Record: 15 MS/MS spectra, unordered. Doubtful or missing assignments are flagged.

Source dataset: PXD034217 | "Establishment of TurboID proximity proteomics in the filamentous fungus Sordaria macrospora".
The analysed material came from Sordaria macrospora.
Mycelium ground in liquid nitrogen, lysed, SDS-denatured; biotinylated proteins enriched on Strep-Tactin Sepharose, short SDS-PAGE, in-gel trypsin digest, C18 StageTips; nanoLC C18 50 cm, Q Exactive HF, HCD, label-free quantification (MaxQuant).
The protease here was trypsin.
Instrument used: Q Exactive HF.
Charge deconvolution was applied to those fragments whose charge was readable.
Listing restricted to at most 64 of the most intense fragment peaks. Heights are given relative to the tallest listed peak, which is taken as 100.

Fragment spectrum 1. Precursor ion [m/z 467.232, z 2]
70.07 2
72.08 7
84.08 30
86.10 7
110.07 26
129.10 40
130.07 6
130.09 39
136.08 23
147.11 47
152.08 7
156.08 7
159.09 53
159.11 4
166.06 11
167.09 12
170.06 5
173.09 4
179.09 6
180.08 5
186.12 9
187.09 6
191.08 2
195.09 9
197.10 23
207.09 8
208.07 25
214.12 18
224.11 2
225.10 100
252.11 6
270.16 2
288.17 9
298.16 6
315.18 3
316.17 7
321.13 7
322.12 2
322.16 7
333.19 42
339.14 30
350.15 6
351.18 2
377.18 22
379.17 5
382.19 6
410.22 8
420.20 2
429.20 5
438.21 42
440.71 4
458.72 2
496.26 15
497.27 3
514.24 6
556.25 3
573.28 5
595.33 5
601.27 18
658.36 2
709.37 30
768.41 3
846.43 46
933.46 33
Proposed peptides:
  SHNVYWK 0.99
Fragment matches: 72.08: immonium V | 84.08: immonium K-NH3 | 110.07: immonium H | 129.10: y1-H2O+ | 130.09: y1-NH3+ | 136.08: immonium Y | 147.11: y1+ | 159.09: immonium W | 186.12: NV-CO internal | 197.10: a2+ | 207.09: b2-H2O+ | 214.12: NV internal | 224.11: HN-CO internal | 225.10: b2+ | 252.11: HN internal | 315.18: y2-H2O+ | 316.17: y2-NH3+ | 321.13: b3-H2O+ | 322.12: b3-NH3+ | 322.16: YW-CO internal | 333.19: y2+ | 339.14: b3+ | 350.15: YW internal | 351.18: HNV internal | 377.18: NVY internal | 410.22: a4+ | 420.20: b4-H2O+ | 438.21: b4+ | 458.72: precursor-NH3++ | 496.26: y3+ | 514.24: HNVY internal | 573.28: a5+ | 595.33: y4+ | 601.27: b5+ | 709.37: y5+ | 846.43: y6+ | 933.46: precursor+

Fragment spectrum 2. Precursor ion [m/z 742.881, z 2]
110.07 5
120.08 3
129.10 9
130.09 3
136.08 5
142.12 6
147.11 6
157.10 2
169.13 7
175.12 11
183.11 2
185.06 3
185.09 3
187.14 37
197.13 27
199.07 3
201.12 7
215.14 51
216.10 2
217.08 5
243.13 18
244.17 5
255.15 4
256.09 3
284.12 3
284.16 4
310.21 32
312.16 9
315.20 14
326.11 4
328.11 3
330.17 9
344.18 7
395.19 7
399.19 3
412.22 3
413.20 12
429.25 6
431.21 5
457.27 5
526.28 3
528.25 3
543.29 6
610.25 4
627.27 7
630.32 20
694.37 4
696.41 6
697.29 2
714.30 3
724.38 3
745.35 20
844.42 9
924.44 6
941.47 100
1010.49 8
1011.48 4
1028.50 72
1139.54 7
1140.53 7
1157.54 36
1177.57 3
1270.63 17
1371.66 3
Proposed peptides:
  ITIESPVDSNNPAK 0.99
Fragment matches: 129.10: y1-H2O+ | 130.09: y1-NH3+ | 147.11: y1+ | 157.10: SP-CO internal | 185.09: SP internal | 187.14: a2+ | 197.13: b2-H2O+ | 199.07: ES-H2O internal | 201.12: y2-NH3+ | 215.14: b2+ | 217.08: ES internal | 243.13: IE internal | 284.16: SPV internal | 310.21: b3-H2O+ | 312.16: PVD internal | 315.20: y3+ | 330.17: IES internal | 344.18: TIE internal | 399.19: SPVD internal | 412.22: y4-NH3+ | 413.20: ESPV internal | 429.25: y4+ | 431.21: TIES internal | 457.27: b4+ | 526.28: b5-H2O+ | 543.29: y5+ | 627.27: PVDSNN internal | 630.32: y6+ | 745.35: y7+ | 844.42: y8+ | 924.44: y9-NH3+ | 941.47: y9+ | 1010.49: y10-H2O+ | 1011.48: y10-NH3+ | 1028.50: y10+ | 1139.54: y11-H2O+ | 1140.53: y11-NH3+ | 1157.54: y11+ | 1270.63: y12+

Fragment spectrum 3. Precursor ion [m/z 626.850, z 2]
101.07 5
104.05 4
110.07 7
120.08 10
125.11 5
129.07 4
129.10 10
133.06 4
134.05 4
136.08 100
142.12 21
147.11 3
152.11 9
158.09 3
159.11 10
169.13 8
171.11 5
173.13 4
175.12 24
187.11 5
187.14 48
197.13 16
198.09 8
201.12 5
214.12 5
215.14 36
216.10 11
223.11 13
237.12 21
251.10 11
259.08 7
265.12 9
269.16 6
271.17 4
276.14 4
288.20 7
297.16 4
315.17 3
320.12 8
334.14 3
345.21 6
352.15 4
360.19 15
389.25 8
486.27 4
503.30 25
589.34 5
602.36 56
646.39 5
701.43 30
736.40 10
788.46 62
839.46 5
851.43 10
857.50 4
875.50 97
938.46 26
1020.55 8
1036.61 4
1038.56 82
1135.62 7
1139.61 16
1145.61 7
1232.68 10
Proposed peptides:
  LTYSSVVNTIR 0.99
Fragment matches: 136.08: immonium Y | 158.09: y1-NH3+ | 159.11: SV-CO internal | 175.12: y1+ | 187.11: SV internal | 187.14: a2+ | 197.13: b2-H2O+ | 198.09: NT-H2O internal | 214.12: VN internal | 215.14: b2+ | 216.10: NT internal | 223.11: YS-CO internal | 237.12: TY-CO internal | 251.10: YS internal | 265.12: TY internal | 271.17: y2-NH3+ | 288.20: y2+ | 297.16: VNT-H2O internal | 315.17: VNT internal | 334.14: TYS-H2O internal | 352.15: TYS internal | 360.19: b3-H2O+ | 389.25: y3+ | 486.27: y4-NH3+ | 503.30: y4+ | 602.36: y5+ | 701.43: y6+ | 788.46: y7+ | 875.50: y8+ | 1020.55: y9-H2O+ | 1038.56: y9+ | 1139.61: y10+

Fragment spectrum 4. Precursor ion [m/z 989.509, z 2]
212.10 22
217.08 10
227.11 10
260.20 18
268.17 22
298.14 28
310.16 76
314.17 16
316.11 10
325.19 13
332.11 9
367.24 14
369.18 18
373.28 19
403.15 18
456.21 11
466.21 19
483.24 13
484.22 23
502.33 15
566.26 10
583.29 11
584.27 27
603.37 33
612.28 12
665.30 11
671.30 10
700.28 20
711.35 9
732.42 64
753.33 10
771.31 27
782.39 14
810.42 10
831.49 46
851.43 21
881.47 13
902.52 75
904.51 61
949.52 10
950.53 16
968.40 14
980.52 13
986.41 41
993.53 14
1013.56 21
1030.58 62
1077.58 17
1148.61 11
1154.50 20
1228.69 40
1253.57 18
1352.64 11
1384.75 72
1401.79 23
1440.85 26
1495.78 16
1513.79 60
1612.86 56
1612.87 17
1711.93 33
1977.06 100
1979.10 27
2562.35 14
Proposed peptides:
  ALELNDDTLLEDLQFTK 0.60
  ALESRPSSM[+15.9949]VSGSVRRSR 0.10
  something unlisted 0.30
Different peptides fit this precursor.
Fragment matches under the best match: 314.17: b3+ | 993.53: y8+

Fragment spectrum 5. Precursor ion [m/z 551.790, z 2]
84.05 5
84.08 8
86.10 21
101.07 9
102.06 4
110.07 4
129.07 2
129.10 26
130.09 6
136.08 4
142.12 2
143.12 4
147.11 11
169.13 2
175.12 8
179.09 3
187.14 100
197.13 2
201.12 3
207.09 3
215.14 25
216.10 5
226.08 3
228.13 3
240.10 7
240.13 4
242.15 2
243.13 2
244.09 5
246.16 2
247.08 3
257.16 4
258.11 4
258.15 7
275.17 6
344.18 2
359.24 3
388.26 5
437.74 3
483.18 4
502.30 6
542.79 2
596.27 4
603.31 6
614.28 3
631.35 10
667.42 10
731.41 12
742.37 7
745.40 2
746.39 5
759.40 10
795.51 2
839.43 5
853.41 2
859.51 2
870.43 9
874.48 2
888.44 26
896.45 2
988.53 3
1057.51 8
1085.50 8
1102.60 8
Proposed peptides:
  TLEQENLQK 0.99
Fragment matches: 84.05: immonium E-H2O | 84.08: immonium K-NH3 | 86.10: immonium L/I | 101.07: immonium Q | 102.06: immonium E | 129.10: y1-H2O+ | 130.09: y1-NH3+ | 147.11: y1+ | 187.14: a2+ | 197.13: b2-H2O+ | 215.14: b2+ | 216.10: EN-CO internal | 226.08: EN-H2O internal | 228.13: NL internal | 240.10: EQ-H2O internal | 242.15: LQ internal | 243.13: LE internal | 244.09: EN internal | 257.16: y2-H2O+ | 258.11: EQ internal | 258.15: y2-NH3+ | 275.17: y2+ | 344.18: b3+ | 388.26: y3+ | 502.30: y4+ | 542.79: precursor-H2O++ | 631.35: y5+ | 742.37: y6-NH3+ | 759.40: y6+ | 870.43: y7-H2O+ | 888.44: y7+

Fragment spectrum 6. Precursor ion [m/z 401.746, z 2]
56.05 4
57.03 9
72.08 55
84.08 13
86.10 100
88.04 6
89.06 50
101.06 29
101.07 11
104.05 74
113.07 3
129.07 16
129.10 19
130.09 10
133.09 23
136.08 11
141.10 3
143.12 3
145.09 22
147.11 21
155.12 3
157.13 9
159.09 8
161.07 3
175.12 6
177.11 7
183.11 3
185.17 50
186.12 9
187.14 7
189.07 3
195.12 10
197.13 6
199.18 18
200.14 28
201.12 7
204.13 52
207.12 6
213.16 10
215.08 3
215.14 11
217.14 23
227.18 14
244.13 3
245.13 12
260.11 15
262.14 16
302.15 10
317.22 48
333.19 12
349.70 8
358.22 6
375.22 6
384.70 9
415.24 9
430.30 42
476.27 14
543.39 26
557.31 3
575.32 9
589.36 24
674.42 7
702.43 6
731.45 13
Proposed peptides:
  AGMIILGK 0.99
Fragment matches: 84.08: immonium K-NH3 | 86.10: immonium L/I | 101.07: a2+ | 104.05: immonium M | 129.07: b2+ | 129.10: y1-H2O+ | 130.09: y1-NH3+ | 147.11: y1+ | 161.07: GM-CO internal | 186.12: y2-H2O+ | 189.07: GM internal | 199.18: II-CO internal | 204.13: y2+ | 217.14: MI-CO internal | 227.18: II internal | 245.13: MI internal | 260.11: b3+ | 302.15: GMI internal | 317.22: y3+ | 358.22: MII internal | 415.24: GMII internal | 430.30: y4+ | 543.39: y5+ | 674.42: y6+ | 731.45: y7+

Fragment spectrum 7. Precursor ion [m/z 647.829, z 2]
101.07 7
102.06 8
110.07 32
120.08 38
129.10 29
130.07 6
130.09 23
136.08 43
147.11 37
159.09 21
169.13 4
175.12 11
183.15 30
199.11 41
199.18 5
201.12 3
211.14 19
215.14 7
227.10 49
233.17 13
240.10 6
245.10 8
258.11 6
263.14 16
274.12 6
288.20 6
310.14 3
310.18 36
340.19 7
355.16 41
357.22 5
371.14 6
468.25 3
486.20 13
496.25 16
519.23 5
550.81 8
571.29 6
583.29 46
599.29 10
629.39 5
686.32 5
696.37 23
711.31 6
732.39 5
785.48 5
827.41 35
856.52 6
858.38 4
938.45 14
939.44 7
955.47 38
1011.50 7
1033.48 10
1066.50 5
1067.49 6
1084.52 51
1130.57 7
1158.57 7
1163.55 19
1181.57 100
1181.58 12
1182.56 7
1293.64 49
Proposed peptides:
  LPEQMLSWYK 0.99
Fragment matches: 101.07: immonium Q | 102.06: immonium E | 129.10: y1-H2O+ | 130.09: y1-NH3+ | 136.08: immonium Y | 147.11: y1+ | 159.09: immonium W | 183.15: a2+ | 199.11: PE-CO internal | 201.12: LS internal | 211.14: b2+ | 227.10: PE internal | 240.10: EQ-H2O internal | 258.11: EQ internal | 274.12: SW internal | 310.18: y2+ | 340.19: b3+ | 355.16: PEQ internal | 468.25: b4+ | 486.20: PEQM internal | 496.25: y3+ | 571.29: a5+ | 583.29: y4+ | 599.29: b5+ | 686.32: PEQMLS internal | 696.37: y5+ | 827.41: y6+ | 938.45: y7-NH3+ | 955.47: y7+ | 1066.50: y8-H2O+ | 1067.49: y8-NH3+ | 1084.52: y8+ | 1163.55: y9-H2O+ | 1181.57: y9+

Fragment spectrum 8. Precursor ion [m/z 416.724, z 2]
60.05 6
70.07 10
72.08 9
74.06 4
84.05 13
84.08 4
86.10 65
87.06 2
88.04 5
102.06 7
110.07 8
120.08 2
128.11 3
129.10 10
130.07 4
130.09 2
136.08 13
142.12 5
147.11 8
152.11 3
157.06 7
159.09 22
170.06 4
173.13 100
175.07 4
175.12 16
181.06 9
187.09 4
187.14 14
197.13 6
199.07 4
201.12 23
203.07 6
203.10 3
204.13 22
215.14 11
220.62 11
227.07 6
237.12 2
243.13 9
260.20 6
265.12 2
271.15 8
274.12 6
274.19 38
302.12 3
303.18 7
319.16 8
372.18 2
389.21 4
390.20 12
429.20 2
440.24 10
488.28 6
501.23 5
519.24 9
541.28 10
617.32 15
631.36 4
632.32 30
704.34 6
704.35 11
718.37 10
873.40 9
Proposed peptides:
  SILEADGK 0.99
Fragment matches: 60.05: a1+ | 84.05: immonium E-H2O | 84.08: immonium K-NH3 | 86.10: immonium L/I | 88.04: immonium D | 102.06: immonium E | 129.10: y1-H2O+ | 130.09: y1-NH3+ | 147.11: y1+ | 173.13: a2+ | 187.09: y4-NH3++ | 201.12: b2+ | 204.13: y2+ | 215.14: LE-CO internal | 243.13: LE internal | 319.16: y3+ | 372.18: y4-H2O+ | 390.20: y4+ | 429.20: LEAD internal | 501.23: y5-H2O+ | 519.24: y5+ | 632.32: y6+

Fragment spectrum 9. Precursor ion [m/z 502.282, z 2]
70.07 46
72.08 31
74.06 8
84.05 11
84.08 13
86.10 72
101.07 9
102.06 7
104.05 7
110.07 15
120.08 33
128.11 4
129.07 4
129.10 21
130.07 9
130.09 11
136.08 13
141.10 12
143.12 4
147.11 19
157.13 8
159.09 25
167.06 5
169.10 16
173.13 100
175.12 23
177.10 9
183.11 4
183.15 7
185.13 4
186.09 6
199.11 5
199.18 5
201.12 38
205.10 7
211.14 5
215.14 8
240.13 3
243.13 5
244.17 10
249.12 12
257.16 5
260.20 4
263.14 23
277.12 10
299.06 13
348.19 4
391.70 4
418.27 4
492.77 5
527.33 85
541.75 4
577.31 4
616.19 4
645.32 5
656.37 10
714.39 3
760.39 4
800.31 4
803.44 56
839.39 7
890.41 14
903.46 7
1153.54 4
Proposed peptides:
  TVFEPAIAR 0.99
Fragment matches: 70.07: immonium P | 72.08: immonium V | 74.06: a1+ | 84.05: immonium E-H2O | 86.10: immonium L/I | 102.06: immonium E | 120.08: immonium F | 141.10: PA-CO internal | 157.13: AI-CO internal | 169.10: PA internal | 173.13: a2+ | 175.12: y1+ | 183.11: b2-H2O+ | 185.13: AI internal | 201.12: b2+ | 249.12: FE-CO internal | 277.12: FE internal | 348.19: b3+ | 527.33: y5+ | 645.32: b6+ | 656.37: y6+ | 803.44: y7+

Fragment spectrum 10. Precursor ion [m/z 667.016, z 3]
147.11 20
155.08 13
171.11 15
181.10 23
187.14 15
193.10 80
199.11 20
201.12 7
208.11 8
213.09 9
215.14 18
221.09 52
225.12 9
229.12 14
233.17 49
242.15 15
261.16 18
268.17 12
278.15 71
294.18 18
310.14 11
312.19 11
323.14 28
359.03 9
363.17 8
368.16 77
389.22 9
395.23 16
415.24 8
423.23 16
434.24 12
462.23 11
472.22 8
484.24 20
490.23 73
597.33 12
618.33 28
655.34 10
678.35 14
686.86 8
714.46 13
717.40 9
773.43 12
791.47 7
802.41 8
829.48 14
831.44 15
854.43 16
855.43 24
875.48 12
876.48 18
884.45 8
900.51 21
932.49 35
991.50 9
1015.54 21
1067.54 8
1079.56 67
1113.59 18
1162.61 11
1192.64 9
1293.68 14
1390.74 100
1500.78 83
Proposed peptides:
  GYFIQPTIFTNVKPDMK 0.99
Fragment matches: 147.11: y1+ | 171.11: PT-CO internal | 181.10: PT-H2O internal | 187.14: TI-CO internal | 193.10: a2+ | 199.11: PT internal | 213.09: PD internal | 215.14: TI internal | 221.09: b2+ | 233.17: FI-CO internal | 242.15: IQ internal | 261.16: FI internal | 278.15: y2+ | 294.18: PTI-H2O internal | 312.19: PTI internal | 363.17: FTN internal | 368.16: b3+ | 389.22: FIQ internal | 462.23: FTNV internal | 472.22: y4-H2O+ | 490.23: y4+ | 618.33: y5+ | 686.86: y12-H2O++ | 717.40: y6+ | 831.44: y7+ | 932.49: y8+ | 1079.56: y9+ | 1192.64: y10+ | 1390.74: y12+ | 1500.78: y13-H2O+

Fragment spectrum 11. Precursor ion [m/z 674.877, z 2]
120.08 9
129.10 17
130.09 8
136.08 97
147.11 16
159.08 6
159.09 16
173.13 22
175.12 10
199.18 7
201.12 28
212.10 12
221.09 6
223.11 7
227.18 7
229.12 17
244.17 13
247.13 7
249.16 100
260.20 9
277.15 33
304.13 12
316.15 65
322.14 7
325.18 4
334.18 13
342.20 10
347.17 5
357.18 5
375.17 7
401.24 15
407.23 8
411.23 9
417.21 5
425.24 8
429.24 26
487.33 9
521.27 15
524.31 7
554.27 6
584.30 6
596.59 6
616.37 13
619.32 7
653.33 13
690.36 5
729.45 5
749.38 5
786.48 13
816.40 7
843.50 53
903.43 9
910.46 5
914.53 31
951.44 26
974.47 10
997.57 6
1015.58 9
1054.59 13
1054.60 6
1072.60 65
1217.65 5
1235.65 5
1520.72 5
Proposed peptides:
  LYGTAGGIEQVLK 0.99
Fragment matches: 129.10: y1-H2O+ | 130.09: y1-NH3+ | 136.08: immonium Y | 147.11: y1+ | 159.08: GT internal | 221.09: YG internal | 249.16: a2+ | 260.20: y2+ | 277.15: b2+ | 304.13: YGT-H2O internal | 322.14: YGT internal | 334.18: b3+ | 357.18: EQV internal | 417.21: b4-H2O+ | 487.33: y4+ | 616.37: y5+ | 729.45: y6+ | 786.48: y7+ | 843.50: y8+ | 914.53: y9+ | 997.57: y10-H2O+ | 1015.58: y10+ | 1054.59: y11-H2O+ | 1072.60: y11+ | 1217.65: y12-H2O+ | 1235.65: y12+

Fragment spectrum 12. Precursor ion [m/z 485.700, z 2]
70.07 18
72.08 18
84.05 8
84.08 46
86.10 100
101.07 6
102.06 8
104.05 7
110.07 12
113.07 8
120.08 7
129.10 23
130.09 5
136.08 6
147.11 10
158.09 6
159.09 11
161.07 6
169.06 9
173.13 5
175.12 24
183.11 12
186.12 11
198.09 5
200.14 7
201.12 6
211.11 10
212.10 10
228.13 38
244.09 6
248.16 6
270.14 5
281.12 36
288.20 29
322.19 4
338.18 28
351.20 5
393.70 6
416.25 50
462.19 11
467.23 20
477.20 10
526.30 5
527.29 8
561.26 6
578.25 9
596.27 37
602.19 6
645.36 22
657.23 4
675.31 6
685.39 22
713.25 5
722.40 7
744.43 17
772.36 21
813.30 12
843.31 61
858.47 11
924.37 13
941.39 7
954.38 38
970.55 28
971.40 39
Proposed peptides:
  EGGMEEYR 0.99
Fragment matches: 84.05: immonium E-H2O | 102.06: a1+ | 104.05: immonium M | 136.08: immonium Y | 158.09: y1-NH3+ | 169.06: b2-H2O+ | 175.12: y1+ | 244.09: b3+ | 338.18: y2+ | 467.23: y3+ | 578.25: y4-H2O+ | 596.27: y4+

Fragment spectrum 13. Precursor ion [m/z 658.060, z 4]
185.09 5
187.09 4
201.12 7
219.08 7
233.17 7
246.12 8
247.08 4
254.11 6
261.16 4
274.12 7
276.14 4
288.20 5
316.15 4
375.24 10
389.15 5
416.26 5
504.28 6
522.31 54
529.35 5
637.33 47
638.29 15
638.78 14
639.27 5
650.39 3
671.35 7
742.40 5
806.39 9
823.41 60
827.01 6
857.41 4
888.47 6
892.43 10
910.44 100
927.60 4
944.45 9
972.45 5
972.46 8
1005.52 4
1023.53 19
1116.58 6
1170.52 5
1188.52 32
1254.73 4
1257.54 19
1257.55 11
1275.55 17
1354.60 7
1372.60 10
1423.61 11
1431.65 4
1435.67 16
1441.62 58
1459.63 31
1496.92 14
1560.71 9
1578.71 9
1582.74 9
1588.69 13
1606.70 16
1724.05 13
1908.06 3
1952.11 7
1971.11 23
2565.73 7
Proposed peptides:
  KIEYHADDTDSPSFLSWDFSLR 0.99
Fragment matches: 185.09: SP internal | 201.12: LS internal | 233.17: FL-CO internal | 246.12: SW-CO internal | 261.16: FL internal | 274.12: SW internal | 288.20: y2+ | 375.24: y3+ | 389.15: SWD internal | 522.31: y4+ | 637.33: y5+ | 671.35: b5+ | 742.40: b6+ | 806.39: y6-NH3+ | 823.41: y6+ | 892.43: y7-H2O+ | 910.44: y7+ | 944.45: a8+ | 972.45: b8+ | 1005.52: y8-H2O+ | 1023.53: y8+ | 1170.52: b10-H2O+ | 1188.52: b10+ | 1257.54: b11-H2O+ | 1275.55: b11+ | 1354.60: b12-H2O+ | 1372.60: b12+ | 1431.65: a13+ | 1441.62: b13-H2O+ | 1459.63: b13+ | 1578.71: a14+ | 1588.69: b14-H2O+ | 1606.70: b14+

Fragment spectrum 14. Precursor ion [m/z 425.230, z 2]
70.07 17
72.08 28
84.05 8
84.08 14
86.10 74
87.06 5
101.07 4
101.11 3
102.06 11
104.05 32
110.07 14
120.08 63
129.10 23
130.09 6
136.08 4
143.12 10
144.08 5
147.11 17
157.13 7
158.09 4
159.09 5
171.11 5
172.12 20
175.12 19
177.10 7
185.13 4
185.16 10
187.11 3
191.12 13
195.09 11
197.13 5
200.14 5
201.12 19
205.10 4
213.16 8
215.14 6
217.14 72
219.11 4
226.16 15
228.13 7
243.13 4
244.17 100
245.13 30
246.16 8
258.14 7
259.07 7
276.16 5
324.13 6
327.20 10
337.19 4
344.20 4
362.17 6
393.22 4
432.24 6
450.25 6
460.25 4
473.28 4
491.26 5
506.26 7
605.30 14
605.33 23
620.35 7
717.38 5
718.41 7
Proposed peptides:
  MLVFDPK 0.99
Fragment matches: 70.07: immonium P | 72.08: immonium V | 84.08: immonium K-NH3 | 86.10: immonium L/I | 101.11: immonium K | 104.05: immonium M | 120.08: immonium F | 129.10: y1-H2O+ | 130.09: y1-NH3+ | 147.11: y1+ | 185.16: LV-CO internal | 213.16: LV internal | 217.14: a2+ | 226.16: y2-H2O+ | 244.17: y2+ | 245.13: b2+ | 344.20: b3+ | 362.17: VFD internal | 506.26: y4+ | 605.33: y5+ | 718.41: y6+

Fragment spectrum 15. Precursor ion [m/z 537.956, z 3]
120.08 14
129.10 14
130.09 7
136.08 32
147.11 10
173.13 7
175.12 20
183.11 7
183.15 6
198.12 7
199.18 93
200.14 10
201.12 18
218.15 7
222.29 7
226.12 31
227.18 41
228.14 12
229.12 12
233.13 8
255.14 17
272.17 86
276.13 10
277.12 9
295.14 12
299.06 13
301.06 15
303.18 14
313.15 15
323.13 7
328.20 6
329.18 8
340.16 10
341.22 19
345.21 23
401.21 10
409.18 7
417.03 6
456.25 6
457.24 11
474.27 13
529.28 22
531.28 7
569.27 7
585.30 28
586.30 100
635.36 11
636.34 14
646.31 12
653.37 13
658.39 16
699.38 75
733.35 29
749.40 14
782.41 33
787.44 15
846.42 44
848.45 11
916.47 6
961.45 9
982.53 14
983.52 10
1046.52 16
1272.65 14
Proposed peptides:
  LINPQSLM[+15.9949]LGQEPR 0.99
Fragment matches: 173.13: SL-CO internal | 175.12: y1+ | 183.11: SL-H2O internal | 198.12: PQ-CO internal | 199.18: a2+ | 200.14: IN-CO internal | 201.12: SL internal | 226.12: PQ internal | 227.18: b2+ | 228.14: IN internal | 255.14: y2-NH3+ | 272.17: y2+ | 295.14: PQS-H2O internal | 313.15: PQS internal | 329.18: QSL internal | 340.16: NPQ internal | 341.22: b3+ | 401.21: y3+ | 529.28: y4+ | 569.27: y5-NH3+ | 586.30: y5+ | 635.36: b6-H2O+ | 636.34: y11++ | 653.37: b6+ | 699.38: y6+ | 782.41: y7-CH4SO+ | 846.42: y7+ | 982.53: y9-CH4SO+ | 1046.52: y9+